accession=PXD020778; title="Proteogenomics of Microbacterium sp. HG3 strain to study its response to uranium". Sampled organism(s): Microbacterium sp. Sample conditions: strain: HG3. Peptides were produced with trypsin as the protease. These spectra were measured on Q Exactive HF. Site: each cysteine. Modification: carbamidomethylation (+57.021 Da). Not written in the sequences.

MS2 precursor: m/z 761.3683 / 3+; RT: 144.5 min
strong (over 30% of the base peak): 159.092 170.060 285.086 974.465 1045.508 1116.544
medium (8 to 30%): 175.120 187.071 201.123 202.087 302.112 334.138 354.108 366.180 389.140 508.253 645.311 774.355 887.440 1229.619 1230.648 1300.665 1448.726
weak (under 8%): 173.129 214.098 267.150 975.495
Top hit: WDSLGEFFALAASLEHFADR (0.99)
PTMs: none
Mass error: +1.2 ppm
Matched intensity: 73%
Cleavages seen: 12 of 19
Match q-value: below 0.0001
Stretches of unproven order: W1-D2, L4-F8, F17-D19
Peaks accounted for: 159.092: immonium W; 1116.544: y10; 1045.508: y9; 974.465: y8; 175.120: y1; 302.112: b2; 334.138: internal GEF; 645.311: y5; 1229.619: y11; 1300.665: y12; 187.071: internal GE; 366.180: internal FFA; 201.123: internal SL; 887.440: y7; 508.253: y4; 389.140: b3; 774.355: y6; 173.129: internal SL-CO